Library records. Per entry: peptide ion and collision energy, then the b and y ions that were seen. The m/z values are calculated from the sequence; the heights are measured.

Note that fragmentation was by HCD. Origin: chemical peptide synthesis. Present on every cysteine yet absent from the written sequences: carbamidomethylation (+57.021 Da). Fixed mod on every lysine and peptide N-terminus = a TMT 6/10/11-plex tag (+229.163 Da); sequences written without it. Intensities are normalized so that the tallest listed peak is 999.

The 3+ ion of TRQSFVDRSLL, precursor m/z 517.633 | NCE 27
132.102	333	y1
244.163	333	b2++
308.192	111	b3++
351.711	111	y6++
474.777	111	b6++
488.319	444	y4
532.290	999	b7++
532.790	444	y9++
603.346	222	y5
702.410	555	b4

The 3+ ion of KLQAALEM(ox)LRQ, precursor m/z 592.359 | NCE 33
147.076	333	y1
294.218	333	b1++
350.760	333	b2++
414.789	999	b3++
450.308	666	b4++
485.826	999	b5++
542.368	666	b6++
606.889	999	b7++

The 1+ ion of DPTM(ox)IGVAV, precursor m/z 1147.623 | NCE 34
189.123	10	y2
345.197	999	b1
442.250	70	b2
543.298	260	b3
690.333	170	b4
803.433	60	y8
860.439	80	b6
959.507	50	b7
1030.544	20	b8

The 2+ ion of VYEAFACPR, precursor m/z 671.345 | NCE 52
175.119	782	y1
272.172	550	y2
329.239	999	b1
432.202	58	y3
492.302	405	b2
503.239	58	y4
621.345	883	b3
650.308	29	y5
692.382	434	b4
721.345	72	y6
839.450	58	b5

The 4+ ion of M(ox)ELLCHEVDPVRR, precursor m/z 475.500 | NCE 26
175.119	20	y1
264.174	999	y4++
336.518	30	y8+++
371.222	20	y6++
389.861	40	y9+++
427.556	20	y10+++
435.743	50	y7++
465.250	20	y11+++
504.273	150	y8++
506.248	60	b2
515.257	20	b6++
527.341	30	y4
579.778	70	b7++
584.288	140	y9++
619.332	60	b3
629.312	30	b8++
640.830	50	y10++
686.826	490	b9++
732.416	50	b4
892.447	20	b5

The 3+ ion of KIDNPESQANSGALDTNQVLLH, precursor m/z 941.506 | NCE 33
156.077	999	y1
269.161	400	y2
294.218	30	b1++
350.760	30	b2++
382.245	250	y3
408.273	969	b3++
465.295	270	b4++
481.313	80	y4
513.821	80	b5++
578.342	420	b6++
587.428	80	b1
609.372	20	y5
621.858	240	b7++
685.888	380	b8++
700.512	30	b2
721.406	320	b9++
723.415	30	y6
778.428	240	b10++
815.539	210	b3
821.944	110	b11++
824.462	60	y7
850.454	120	b12++
885.973	240	b13++
929.582	130	b4
939.489	60	y8
942.515	110	b14++
1000.028	130	b15++
1050.552	30	b16++
1052.573	40	y9
1107.574	50	b17++
1123.611	20	y10
1155.677	50	b6
1171.603	70	b18++
1180.632	40	y11
1221.137	30	b19++
1242.709	20	b7
1267.664	20	y12
1277.679	10	b20++
1370.768	10	b8
1381.707	20	y13